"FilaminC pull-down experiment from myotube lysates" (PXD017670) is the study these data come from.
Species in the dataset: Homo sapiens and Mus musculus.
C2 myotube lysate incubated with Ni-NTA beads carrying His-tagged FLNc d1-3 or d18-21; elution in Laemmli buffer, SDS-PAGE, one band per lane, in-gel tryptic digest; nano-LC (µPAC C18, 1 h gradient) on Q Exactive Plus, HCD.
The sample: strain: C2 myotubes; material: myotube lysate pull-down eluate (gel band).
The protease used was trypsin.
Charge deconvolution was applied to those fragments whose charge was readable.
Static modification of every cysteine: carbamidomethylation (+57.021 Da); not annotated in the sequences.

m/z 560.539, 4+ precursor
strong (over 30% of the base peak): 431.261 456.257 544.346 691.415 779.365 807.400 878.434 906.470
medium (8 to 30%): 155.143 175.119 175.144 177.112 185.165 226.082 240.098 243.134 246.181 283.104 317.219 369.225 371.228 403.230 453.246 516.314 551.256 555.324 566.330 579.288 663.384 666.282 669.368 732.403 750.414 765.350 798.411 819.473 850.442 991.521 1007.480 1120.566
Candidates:
#1 LGEHNIE[Methyl]VLEGNEQFINAAK (35%)
What each peak is:
* 403.230 = y4
* 516.314 = y5
* 551.256 = b5
* 663.384 = y6
* 807.400 = b7
* 906.470 = b8